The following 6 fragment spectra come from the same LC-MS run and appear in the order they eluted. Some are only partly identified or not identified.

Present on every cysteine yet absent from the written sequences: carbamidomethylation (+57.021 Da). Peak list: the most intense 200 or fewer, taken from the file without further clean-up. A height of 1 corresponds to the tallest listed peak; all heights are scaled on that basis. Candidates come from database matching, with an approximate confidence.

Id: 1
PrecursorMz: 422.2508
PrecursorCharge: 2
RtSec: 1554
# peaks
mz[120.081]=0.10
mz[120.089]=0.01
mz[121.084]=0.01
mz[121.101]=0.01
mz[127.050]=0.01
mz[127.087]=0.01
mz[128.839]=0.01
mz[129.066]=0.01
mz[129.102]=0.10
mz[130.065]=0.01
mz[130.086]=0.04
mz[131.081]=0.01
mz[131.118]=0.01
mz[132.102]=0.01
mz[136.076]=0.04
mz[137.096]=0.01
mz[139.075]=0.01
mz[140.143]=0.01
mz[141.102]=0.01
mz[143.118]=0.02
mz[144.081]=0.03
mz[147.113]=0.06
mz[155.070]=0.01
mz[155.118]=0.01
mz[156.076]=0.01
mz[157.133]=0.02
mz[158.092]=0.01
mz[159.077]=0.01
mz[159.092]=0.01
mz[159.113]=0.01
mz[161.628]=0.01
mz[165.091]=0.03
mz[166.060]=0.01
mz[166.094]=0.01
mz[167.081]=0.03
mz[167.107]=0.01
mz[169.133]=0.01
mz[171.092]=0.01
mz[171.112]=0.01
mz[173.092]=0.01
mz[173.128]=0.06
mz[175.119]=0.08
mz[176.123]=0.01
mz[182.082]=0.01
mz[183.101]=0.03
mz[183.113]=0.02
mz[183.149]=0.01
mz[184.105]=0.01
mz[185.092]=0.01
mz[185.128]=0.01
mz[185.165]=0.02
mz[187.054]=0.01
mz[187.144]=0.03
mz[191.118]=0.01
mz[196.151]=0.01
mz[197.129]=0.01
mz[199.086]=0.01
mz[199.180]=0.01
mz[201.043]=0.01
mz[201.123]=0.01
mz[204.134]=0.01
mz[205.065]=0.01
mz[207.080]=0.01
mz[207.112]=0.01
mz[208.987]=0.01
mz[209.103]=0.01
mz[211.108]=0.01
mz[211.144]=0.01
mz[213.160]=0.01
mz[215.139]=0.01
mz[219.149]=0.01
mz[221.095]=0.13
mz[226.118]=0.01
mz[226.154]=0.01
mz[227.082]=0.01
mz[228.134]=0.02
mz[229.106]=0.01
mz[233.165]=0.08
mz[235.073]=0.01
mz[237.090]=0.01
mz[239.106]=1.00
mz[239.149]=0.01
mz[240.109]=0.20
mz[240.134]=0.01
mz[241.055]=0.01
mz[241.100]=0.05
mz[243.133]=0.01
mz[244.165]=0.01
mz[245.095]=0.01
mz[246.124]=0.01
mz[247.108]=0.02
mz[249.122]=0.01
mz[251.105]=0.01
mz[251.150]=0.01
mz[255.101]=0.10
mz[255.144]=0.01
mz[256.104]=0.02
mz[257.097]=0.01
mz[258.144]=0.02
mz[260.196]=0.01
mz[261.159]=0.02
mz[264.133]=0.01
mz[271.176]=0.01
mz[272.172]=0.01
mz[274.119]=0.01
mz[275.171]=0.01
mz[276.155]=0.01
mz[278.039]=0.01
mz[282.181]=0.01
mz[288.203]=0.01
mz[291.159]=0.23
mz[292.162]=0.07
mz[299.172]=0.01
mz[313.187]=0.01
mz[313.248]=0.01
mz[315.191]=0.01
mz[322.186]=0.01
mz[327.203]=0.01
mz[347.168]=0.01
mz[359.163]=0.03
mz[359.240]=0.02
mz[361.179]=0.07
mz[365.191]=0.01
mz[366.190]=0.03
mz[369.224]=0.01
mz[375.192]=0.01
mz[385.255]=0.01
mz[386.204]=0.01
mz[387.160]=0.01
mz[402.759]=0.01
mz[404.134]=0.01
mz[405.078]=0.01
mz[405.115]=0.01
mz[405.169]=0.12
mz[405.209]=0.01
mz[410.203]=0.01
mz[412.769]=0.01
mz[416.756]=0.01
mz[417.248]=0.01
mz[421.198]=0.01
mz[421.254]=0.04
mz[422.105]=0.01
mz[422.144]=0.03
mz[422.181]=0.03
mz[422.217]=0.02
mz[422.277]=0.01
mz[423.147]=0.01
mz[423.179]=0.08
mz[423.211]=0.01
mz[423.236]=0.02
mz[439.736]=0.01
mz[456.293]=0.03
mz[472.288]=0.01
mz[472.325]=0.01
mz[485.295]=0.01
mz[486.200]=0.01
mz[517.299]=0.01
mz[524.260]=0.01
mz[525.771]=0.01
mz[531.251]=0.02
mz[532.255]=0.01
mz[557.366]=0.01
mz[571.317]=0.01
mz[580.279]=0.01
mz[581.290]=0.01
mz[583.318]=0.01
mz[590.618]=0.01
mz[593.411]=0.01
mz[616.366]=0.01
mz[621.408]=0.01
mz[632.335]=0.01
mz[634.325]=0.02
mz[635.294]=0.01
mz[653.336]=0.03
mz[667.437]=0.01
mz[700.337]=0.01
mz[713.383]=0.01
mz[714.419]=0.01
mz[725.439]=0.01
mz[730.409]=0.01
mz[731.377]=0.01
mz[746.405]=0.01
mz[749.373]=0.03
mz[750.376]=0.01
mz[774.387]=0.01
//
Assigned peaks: nothing assigned
Hits: no reliable match
Observed mass: 842.487 Da

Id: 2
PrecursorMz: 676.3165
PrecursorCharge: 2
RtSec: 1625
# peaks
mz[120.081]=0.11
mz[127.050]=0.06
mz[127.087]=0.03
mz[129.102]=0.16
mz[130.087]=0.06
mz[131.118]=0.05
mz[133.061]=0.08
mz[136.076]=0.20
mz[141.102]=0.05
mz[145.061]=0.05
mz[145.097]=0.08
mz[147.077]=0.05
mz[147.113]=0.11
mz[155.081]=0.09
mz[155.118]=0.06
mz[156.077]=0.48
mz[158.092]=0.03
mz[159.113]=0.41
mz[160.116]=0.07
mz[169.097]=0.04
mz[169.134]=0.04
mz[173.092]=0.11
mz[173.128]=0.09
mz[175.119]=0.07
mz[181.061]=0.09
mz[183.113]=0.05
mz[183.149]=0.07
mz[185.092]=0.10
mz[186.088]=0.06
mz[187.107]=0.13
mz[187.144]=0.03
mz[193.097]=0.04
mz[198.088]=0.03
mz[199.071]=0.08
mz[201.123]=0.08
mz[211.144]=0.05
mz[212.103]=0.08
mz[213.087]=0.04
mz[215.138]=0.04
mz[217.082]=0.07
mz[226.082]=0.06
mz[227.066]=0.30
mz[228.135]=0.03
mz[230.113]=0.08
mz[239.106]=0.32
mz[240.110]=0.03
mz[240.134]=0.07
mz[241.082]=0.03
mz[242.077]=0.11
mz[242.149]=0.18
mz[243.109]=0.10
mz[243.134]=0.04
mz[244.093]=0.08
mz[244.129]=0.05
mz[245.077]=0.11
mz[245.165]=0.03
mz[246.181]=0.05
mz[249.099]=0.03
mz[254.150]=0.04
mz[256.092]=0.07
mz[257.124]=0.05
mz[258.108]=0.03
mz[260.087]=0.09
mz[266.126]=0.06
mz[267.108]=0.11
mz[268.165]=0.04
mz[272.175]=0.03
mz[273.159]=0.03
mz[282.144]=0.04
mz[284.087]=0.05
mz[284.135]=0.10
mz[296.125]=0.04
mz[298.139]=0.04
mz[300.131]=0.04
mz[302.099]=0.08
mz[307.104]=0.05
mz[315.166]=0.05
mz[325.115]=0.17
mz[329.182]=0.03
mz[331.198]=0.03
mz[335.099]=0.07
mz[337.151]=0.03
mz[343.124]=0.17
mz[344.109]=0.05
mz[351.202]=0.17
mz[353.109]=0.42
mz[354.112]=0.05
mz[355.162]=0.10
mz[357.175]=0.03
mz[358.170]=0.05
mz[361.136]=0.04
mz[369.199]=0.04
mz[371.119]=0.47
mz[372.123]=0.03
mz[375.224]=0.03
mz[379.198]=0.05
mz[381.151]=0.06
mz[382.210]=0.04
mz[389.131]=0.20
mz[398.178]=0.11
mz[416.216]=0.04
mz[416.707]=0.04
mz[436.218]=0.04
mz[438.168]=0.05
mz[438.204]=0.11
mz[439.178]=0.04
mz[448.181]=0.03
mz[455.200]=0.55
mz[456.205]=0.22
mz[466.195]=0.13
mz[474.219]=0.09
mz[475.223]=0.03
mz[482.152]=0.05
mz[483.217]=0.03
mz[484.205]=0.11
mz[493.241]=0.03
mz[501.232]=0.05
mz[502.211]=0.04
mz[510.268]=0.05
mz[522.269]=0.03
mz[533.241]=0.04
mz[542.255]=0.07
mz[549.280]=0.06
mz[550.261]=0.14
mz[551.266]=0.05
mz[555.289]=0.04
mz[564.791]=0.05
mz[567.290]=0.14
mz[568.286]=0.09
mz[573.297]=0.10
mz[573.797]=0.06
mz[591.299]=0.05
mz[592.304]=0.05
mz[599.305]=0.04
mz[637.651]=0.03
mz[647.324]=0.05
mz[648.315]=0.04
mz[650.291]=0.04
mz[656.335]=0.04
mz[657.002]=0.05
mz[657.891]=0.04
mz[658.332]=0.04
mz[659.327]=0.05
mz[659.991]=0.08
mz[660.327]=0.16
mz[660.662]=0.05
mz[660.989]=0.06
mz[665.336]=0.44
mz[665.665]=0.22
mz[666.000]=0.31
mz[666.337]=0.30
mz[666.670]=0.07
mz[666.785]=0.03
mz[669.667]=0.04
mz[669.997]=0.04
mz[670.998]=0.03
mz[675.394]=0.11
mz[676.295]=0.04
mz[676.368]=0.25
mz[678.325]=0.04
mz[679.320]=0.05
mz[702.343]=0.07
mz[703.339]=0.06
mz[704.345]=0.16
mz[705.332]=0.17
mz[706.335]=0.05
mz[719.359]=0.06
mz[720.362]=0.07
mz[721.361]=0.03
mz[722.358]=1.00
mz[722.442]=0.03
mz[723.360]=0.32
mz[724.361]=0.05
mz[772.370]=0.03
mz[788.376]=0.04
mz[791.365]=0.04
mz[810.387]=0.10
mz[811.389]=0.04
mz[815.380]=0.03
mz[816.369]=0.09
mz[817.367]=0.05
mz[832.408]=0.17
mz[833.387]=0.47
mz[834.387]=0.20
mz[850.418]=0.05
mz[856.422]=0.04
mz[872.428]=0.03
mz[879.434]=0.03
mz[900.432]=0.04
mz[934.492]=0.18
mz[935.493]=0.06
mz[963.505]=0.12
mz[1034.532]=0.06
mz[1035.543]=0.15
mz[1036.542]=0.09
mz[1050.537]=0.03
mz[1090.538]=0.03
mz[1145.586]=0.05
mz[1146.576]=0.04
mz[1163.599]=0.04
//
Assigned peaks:
156.08 → y1 +H
284.14 → y2 +Q
398.18 → y3 +N
455.20 → y4 +G
568.29 → y5 +I
665.34 → y6 +P
722.36 → y7 +G
850.42 → y8 +Q
963.51 → y9 +L
1050.54 → y10 +S
245.08 → b2 +ED
302.10 → b3 +G
389.13 → b4 +S
502.21 → b5 +L
266.13 → y2-H2O
267.11 → y2-NH3
381.15 → y3-NH3
648.32 → y6-NH3
705.33 → y7-NH3
833.39 → y8-NH3
1090.54 → y11-NH3
227.07 → b2-H2O
284.09 → b3-H2O
371.12 → b4-H2O
484.21 → b5-H2O
217.08 → a2
361.14 → a4
474.22 → a5
242.08 → internal DGS-H2O
260.09 → internal DGS
268.17 → internal GPI
300.13 → internal GNQ
329.18 → internal SLQ
382.21 → internal PIGN
510.27 → internal PIGNQ
372.12 → b4-H2O iso1
456.21 → y4 iso1
475.22 → a5 iso1
666.34 → y6 iso1
706.34 → y7-NH3 iso1
723.36 → y7 iso1
724.36 → y7 iso2
834.39 → y8-NH3 iso1
Hits:
  EDGSLQGPIGNQH | 99%
PTMs: none
Calculated mass: 1350.6164 Da
Protein match: Focal adhesion kinase 1 (PTK2, Q05397)
Observed mass: 1350.618 Da
Peptide ends: one end was not made by the enzyme

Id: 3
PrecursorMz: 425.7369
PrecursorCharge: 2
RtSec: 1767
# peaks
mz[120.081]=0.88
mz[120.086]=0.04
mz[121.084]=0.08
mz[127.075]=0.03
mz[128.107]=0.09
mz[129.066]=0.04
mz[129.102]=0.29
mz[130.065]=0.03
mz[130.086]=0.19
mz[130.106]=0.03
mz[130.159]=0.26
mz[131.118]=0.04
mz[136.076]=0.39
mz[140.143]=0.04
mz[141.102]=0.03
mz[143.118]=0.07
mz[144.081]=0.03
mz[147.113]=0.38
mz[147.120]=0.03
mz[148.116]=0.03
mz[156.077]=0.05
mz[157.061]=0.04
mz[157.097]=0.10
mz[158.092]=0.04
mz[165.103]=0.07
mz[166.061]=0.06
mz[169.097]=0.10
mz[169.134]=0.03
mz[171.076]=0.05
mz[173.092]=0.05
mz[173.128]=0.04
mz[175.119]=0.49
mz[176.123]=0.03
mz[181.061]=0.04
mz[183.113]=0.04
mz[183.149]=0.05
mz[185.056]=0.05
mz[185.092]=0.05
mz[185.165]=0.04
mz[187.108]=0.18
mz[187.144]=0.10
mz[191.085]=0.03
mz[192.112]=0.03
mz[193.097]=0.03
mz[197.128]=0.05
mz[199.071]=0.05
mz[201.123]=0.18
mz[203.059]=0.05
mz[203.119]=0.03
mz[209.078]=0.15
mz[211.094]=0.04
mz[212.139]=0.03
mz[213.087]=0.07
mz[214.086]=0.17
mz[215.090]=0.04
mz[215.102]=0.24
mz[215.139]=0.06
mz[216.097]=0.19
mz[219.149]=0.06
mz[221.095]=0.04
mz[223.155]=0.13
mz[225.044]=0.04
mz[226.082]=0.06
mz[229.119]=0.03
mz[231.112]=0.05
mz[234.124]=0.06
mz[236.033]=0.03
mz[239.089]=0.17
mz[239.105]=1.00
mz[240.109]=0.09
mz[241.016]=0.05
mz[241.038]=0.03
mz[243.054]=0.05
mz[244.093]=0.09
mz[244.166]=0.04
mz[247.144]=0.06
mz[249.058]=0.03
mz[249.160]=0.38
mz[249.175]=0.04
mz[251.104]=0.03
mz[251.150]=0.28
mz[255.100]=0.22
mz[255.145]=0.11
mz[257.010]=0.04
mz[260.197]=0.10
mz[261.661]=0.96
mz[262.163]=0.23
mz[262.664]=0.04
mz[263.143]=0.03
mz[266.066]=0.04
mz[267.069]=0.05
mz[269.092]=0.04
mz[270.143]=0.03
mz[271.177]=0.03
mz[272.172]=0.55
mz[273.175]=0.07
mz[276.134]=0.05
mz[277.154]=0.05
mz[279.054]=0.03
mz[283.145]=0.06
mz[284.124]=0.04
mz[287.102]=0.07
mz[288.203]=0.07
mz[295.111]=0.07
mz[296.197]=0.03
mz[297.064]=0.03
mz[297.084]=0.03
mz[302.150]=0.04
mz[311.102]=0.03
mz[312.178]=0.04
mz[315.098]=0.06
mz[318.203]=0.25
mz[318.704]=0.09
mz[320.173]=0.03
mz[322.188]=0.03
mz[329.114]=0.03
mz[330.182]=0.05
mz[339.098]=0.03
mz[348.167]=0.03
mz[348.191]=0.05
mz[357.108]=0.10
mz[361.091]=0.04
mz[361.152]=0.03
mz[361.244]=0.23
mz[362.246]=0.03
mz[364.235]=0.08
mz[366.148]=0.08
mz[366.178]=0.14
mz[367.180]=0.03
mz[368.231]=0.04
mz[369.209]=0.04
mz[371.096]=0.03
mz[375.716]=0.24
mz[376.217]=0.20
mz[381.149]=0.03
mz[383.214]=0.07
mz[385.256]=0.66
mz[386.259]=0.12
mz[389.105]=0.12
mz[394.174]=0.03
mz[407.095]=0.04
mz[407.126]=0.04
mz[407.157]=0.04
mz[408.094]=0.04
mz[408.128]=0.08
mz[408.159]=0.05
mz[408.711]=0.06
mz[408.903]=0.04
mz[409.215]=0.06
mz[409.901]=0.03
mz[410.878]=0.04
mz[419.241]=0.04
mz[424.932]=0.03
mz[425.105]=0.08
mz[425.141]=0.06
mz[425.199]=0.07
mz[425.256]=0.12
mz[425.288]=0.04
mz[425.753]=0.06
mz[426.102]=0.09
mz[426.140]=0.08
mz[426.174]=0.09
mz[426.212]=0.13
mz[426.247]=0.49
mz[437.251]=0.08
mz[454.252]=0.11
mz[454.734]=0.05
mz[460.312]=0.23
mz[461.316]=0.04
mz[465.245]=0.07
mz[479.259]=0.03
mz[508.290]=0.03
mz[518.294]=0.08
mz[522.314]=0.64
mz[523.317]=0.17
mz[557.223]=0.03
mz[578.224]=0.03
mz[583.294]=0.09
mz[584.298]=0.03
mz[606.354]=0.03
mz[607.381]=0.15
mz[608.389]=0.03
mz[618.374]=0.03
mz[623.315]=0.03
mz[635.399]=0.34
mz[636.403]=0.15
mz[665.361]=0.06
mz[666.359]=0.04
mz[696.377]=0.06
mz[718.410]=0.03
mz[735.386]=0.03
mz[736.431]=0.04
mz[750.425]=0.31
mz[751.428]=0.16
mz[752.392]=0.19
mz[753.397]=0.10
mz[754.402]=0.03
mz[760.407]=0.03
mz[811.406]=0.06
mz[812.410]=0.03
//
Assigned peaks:
147.11 → y1 +K
260.20 → y2 +L
361.24 → y3 +T
460.31 → y4 +V
607.38 → y5 +F
736.43 → y6 +E
244.09 → b2 +NE
129.10 → y1-H2O
130.09 → y1-NH3
718.41 → y6-H2O
226.08 → b2-H2O
216.10 → a2
120.08 → immonium F
121.08 → immonium F iso1
130.11 → y1-H2O iso1
148.12 → y1 iso1
362.25 → y3 iso1
461.32 → y4 iso1
608.39 → y5 iso1
Hits:
  NEFVTLK | 40%
  NEFVTIK | 40%
Observed mass: 849.459 Da

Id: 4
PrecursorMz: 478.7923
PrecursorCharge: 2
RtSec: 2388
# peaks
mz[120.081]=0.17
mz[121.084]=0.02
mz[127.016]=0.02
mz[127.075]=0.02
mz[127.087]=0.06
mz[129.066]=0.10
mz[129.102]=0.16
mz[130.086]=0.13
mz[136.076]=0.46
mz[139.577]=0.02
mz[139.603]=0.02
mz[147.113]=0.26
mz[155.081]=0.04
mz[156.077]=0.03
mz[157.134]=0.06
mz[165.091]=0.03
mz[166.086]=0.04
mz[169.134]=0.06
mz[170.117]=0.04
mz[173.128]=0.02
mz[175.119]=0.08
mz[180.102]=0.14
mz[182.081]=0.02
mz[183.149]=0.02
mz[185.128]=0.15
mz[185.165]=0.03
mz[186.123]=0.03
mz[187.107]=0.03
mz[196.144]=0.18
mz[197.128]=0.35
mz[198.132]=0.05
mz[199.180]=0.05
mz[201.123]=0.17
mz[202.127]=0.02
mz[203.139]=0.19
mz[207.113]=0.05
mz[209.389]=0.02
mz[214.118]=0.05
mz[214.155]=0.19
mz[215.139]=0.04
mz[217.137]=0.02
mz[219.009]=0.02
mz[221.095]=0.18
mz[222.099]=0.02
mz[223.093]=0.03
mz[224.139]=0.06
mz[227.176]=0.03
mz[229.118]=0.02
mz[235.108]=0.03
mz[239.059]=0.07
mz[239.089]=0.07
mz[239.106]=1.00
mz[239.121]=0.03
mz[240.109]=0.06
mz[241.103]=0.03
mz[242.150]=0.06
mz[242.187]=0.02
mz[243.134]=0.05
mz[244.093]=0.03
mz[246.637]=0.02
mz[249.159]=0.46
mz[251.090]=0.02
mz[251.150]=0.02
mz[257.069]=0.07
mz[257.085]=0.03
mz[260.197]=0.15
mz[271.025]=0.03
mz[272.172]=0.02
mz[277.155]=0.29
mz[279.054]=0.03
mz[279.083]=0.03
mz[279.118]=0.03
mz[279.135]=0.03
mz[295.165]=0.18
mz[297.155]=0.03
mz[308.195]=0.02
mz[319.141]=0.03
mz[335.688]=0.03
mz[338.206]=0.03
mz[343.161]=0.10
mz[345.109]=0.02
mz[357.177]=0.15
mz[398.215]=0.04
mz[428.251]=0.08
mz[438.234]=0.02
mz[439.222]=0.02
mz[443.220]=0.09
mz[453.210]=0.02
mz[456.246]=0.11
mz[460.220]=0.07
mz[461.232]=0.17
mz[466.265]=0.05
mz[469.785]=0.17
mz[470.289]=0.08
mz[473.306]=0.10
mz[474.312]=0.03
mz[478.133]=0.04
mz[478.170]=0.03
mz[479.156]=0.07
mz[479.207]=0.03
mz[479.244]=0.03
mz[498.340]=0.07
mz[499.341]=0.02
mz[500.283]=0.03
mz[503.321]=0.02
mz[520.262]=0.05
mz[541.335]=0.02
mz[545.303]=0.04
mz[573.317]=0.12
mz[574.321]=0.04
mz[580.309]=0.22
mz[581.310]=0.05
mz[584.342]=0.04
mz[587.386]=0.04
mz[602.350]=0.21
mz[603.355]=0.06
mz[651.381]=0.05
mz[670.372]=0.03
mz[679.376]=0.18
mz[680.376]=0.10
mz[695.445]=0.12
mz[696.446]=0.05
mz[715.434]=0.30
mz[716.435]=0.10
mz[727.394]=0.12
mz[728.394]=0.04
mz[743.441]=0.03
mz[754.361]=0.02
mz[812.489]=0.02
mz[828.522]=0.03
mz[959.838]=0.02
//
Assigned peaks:
147.11 → y1 +K
260.20 → y2 +I
473.31 → y4 +NV
602.35 → y5 +E
715.43 → y6 +L
828.52 → y7 +I
242.15 → b2 +QI
129.10 → y1-H2O
130.09 → y1-NH3
242.19 → y2-H2O
584.34 → y5-H2O
224.14 → b2-H2O
338.21 → b3-NH3
466.27 → b4-H2O
580.31 → b5-H2O
679.38 → b6-H2O
214.16 → a2
469.79 → prec-H2O++
343.16 → internal ENV
357.18 → internal LEN
456.25 → internal LENV
470.29 → prec-H2O++ iso1
474.31 → y4 iso1
581.31 → b5-H2O iso1
603.36 → y5 iso1
680.38 → b6-H2O iso1
716.44 → y6 iso1
Hits:
  QILENVIK | 99%
PTMs: none
Calculated mass: 955.5702 Da
Protein match: Exportin-1 (XPO1, O14980)
Observed mass: 955.570 Da
Peptide ends: one end was not made by the enzyme

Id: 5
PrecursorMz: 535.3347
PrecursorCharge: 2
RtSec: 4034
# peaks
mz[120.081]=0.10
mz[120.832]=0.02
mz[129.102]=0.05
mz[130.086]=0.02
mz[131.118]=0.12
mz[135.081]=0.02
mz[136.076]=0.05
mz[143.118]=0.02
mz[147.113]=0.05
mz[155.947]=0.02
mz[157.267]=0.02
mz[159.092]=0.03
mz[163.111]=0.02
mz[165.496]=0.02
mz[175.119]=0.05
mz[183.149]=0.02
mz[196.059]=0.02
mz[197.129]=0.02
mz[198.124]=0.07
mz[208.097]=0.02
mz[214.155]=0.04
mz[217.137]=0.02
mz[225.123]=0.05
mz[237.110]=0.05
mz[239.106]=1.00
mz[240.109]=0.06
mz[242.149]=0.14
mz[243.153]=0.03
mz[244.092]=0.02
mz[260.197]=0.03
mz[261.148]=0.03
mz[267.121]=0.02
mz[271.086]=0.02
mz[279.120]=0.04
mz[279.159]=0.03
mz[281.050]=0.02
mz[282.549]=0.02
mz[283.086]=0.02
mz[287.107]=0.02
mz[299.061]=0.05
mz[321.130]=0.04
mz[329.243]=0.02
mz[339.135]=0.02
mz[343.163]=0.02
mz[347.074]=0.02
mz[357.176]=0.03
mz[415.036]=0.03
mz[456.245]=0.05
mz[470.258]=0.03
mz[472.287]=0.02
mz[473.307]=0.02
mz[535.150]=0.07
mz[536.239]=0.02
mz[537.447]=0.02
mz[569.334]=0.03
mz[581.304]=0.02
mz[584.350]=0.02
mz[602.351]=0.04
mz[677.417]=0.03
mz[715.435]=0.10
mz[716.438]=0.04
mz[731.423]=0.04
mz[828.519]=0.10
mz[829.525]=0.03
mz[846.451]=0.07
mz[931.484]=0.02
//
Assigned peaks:
147.11 → y1 +K
260.20 → y2 +I
473.31 → y4 +NV
602.35 → y5 +E
715.44 → y6 +L
828.52 → y7 +I
242.15 → b2 +LQ
129.10 → y1-H2O
130.09 → y1-NH3
225.12 → b2-NH3
214.16 → a2
243.15 → b2 iso1
716.44 → y6 iso1
829.53 → y7 iso1
Hits:
  LQILENVIK | 99%
PTMs: none
Calculated mass: 1068.6543 Da
Protein match: Exportin-1 (XPO1, O14980)
Observed mass: 1068.655 Da
Peptide ends: one end was not made by the enzyme

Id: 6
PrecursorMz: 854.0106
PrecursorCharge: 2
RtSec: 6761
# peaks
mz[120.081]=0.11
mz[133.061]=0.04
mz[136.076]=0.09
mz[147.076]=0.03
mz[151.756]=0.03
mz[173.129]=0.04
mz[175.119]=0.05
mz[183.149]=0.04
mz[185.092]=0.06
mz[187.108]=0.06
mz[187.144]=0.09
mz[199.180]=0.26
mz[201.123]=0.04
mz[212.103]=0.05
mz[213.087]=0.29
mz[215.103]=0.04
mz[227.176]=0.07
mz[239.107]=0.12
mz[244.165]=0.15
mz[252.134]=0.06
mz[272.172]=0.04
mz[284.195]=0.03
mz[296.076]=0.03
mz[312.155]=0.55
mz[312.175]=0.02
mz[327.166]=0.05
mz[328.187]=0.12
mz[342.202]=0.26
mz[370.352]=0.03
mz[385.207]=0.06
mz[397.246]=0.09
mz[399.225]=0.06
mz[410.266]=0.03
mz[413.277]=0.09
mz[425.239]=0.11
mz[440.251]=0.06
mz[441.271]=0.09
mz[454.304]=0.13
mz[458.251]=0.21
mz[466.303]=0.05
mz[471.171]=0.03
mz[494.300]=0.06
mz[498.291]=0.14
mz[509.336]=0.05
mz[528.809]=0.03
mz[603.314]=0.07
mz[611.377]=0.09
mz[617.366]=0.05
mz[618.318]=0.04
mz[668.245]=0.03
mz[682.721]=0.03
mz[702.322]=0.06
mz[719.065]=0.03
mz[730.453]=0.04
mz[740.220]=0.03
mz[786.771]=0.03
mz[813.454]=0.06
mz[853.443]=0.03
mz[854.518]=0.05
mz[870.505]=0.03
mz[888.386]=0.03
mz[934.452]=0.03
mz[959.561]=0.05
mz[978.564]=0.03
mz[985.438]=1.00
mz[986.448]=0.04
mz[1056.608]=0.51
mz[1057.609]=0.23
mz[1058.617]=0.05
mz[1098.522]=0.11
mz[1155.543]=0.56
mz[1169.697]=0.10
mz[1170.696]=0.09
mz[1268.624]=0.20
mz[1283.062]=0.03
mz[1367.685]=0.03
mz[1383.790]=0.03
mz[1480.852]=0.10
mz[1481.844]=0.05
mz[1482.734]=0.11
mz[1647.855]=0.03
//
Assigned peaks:
244.17 → y2 +PK
454.30 → y4 +PL
617.37 → y5 +Y
730.45 → y6 +I
959.56 → y8 +TQ
1056.61 → y9 +P
528.81 → y9++
1169.70 → y10 +L
1383.79 → y12 +DV
1480.85 → y13 +P
227.18 → b2 +LI
199.18 → a2
312.16 → internal PDV
327.17 → internal PTQ
328.19 → internal DVL
425.24 → internal IPDV
440.25 → internal LPTQ
603.31 → internal PTQIY
136.08 → immonium Y
1057.61 → y9 iso1
1058.62 → y9 iso2
1170.70 → y10 iso1
1481.84 → y13 iso1
Hits:
  LIPDVLPTQIYPLPK | 99%
PTMs: none
Calculated mass: 1706.0018 Da
Protein match: Bone morphogenetic protein receptor type-2 (BMPR2, Q13873)
Observed mass: 1706.007 Da
Peptide ends: one end was not made by the enzyme

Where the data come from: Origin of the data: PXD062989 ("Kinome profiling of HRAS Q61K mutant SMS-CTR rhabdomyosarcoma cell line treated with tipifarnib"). organism=Homo sapiens. Sample details: strain: SMS-CTR; material: rhabdomyosarcoma cell line; genotype: HRAS Q61K mutant; extract: multiplexed kinase inhibitor bead enrichment. Peptides were generated by digestion with trypsin. How were the spectra acquired? On Q Exactive HF, using HCD.